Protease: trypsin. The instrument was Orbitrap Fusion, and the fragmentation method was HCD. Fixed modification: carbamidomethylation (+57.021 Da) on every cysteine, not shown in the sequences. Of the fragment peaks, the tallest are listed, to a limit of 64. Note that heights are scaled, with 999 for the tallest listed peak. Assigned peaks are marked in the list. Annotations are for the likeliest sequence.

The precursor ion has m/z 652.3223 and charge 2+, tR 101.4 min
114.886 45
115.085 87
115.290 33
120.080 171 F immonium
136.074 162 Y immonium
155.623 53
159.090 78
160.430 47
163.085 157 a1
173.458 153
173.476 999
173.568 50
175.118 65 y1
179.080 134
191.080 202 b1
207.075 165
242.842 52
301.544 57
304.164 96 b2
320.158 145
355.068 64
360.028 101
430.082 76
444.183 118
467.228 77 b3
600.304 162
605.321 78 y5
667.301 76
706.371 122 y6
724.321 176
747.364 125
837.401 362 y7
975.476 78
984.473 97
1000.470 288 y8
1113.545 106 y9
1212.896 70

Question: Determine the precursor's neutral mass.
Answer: The expression (m/z − 1.00728) × 2 evaluates to 1302.630 Da.

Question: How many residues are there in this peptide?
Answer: Peptide length = 10 residues.

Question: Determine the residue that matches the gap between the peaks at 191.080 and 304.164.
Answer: The separation is 113.084, consistent with leucine or isoleucine (L/I) at residue mass 113.084.

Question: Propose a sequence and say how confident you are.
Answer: [Carbamyl]-FLYMTTDLTR 90%

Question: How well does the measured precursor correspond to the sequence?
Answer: m/z calculated: 652.3212. Resulting error: +1.7 ppm.

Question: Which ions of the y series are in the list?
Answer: y1, y5, y6, y7, y8 and y9.

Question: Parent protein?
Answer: Glutathione S-transferase kappa (ROHU_016791, A0A498NIZ5), residues 63 to 72.

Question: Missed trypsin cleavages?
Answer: Zero.